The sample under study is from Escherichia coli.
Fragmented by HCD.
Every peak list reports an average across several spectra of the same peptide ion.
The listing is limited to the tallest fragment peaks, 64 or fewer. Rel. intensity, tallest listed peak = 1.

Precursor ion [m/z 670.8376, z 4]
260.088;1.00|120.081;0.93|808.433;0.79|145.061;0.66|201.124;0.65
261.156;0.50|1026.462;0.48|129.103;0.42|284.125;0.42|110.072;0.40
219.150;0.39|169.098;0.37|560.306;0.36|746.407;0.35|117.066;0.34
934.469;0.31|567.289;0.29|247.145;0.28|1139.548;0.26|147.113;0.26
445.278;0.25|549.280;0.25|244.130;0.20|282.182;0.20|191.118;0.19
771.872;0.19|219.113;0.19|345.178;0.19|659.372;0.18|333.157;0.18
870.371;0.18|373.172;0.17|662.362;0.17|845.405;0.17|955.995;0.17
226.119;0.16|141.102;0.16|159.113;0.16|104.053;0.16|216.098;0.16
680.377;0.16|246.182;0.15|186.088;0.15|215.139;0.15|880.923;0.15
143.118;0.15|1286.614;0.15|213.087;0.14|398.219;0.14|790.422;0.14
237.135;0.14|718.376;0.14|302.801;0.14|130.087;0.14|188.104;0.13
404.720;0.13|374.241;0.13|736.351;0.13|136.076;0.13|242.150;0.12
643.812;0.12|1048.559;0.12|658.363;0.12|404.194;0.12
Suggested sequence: SGDIDPAIIF[Deamidated]HLHDTLGMSVDAINK
Chance of being right: 0.99
Also possible: none
Chemical formula: C118H186N30O39S
Theoretical neutral mass: 2679.3214 Da
Explained intensity: 52%
Protein's organism: Escherichia coli
Stretches of unproven order: S1-G2, D5-L16, G17-M18
Peak assignments: {"b3": 260.088, "immonium F": 120.081, "b2": 145.061, "y2": 261.156, "y1-H2O": 129.103, "internal-DPA": 284.125, "immonium H": 110.072, "internal-PA": 169.098, "y5": 560.306, "y7": 746.407, "a2": 117.066, "y9": 934.469, "y1": 147.113, "y4": 445.278, "y2-NH3": 244.130, "internal-PAI": 282.182, "a4": 345.178, "y6": 659.372, "b4": 373.172, "internal-PA-CO": 141.102, "immonium M": 104.053, "internal-PAIIF[Deamidated]H": 680.377, "internal-TL": 215.139, "internal-DP": 213.087, "y1-NH3": 130.087, "y3": 374.241}